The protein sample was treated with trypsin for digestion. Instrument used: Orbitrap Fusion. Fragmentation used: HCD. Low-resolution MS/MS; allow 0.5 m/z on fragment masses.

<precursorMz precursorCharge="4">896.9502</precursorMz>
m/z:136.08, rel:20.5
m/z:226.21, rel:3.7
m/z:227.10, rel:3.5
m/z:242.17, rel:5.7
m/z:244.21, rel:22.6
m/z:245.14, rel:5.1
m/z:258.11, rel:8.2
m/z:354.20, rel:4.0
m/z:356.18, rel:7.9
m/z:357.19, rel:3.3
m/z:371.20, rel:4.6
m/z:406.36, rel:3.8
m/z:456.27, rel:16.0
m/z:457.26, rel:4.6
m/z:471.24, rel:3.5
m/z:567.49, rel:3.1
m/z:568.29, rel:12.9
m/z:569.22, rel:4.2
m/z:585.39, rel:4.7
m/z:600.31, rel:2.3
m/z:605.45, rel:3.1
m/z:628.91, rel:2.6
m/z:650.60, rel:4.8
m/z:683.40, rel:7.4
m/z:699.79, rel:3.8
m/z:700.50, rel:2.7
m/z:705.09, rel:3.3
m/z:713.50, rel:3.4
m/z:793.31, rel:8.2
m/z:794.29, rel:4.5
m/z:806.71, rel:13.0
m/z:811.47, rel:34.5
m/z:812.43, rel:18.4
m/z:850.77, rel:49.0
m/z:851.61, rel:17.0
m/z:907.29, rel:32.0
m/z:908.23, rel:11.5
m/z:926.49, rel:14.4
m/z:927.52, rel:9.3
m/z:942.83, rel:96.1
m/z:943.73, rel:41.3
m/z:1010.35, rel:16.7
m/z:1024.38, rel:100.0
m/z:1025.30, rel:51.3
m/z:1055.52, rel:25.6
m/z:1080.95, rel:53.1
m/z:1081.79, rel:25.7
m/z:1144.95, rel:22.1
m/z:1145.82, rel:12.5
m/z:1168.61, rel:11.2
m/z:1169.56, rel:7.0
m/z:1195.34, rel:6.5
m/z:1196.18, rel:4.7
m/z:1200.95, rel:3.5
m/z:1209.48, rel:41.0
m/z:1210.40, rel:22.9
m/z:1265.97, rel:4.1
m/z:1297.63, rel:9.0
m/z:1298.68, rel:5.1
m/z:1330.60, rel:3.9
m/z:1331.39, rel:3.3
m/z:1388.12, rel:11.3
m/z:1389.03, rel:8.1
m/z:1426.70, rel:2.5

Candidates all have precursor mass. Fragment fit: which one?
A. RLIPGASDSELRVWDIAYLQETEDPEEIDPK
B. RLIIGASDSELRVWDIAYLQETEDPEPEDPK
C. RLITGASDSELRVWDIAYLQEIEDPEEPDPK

C
Matched b and y ions: 6 for A, 14 for B and 33 for C.

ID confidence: very strong
Annotation: imm. Y 136.08 | y2-H2O 226.21 | a2 242.17 | y2 244.21 | y7++ 406.36 | y4 456.27 | y4 iso1 457.26 | y5-NH3 568.29 | y5-NH3 iso1 569.22 | y5 585.39 | b12++ 650.60 | y12++ 713.50 | b14++ or y7-H2O 793.31 | b21+++ 806.71 | y7 811.47 | y7 iso1 812.43 | b15++ 850.77 | b16++ 907.29 | y8 926.49 | y8 iso1 927.52 | b17++ 942.83 | b18++ 1024.38 | y9 1055.52 | b19++ 1080.95 | b20++ 1144.95 | y10 1168.61 | y10 iso1 1169.56 | b21++ 1209.48 | b22++ 1265.97 | y11 1297.63 | y11 iso1 1298.68 | b24++ 1388.12